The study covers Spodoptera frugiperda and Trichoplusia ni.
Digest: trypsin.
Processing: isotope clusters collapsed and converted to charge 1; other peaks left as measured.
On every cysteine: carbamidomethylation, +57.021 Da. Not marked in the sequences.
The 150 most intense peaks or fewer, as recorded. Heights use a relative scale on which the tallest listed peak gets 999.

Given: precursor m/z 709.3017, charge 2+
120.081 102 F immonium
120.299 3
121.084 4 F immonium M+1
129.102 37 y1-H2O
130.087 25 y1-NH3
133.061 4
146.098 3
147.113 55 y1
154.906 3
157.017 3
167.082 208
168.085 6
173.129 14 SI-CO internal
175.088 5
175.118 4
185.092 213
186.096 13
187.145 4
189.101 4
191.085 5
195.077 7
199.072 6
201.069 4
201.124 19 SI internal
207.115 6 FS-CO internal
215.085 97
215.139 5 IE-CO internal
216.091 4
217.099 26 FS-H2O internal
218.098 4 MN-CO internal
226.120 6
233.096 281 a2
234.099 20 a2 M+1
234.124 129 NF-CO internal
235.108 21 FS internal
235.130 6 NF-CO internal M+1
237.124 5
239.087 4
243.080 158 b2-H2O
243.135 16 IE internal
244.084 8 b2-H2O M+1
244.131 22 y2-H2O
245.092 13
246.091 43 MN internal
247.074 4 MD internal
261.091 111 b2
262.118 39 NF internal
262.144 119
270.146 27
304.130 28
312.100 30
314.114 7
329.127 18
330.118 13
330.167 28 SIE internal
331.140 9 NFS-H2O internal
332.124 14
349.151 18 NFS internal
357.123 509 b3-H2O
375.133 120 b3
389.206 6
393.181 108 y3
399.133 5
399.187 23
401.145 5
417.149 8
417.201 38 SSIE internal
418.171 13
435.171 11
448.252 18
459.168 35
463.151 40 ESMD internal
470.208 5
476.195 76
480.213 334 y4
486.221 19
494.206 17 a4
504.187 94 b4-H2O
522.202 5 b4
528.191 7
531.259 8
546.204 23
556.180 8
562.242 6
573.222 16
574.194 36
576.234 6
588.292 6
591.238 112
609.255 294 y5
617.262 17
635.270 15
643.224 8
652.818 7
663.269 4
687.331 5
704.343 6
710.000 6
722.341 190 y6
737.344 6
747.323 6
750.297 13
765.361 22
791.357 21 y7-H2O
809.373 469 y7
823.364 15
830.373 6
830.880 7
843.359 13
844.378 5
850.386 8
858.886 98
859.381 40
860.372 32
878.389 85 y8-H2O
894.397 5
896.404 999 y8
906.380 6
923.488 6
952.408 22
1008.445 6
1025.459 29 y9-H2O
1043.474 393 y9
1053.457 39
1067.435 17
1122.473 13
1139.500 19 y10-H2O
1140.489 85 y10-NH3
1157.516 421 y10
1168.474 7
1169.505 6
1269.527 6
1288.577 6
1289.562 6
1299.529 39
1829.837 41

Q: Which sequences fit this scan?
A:
* EMNFSSIESMDK (confidence 0.99)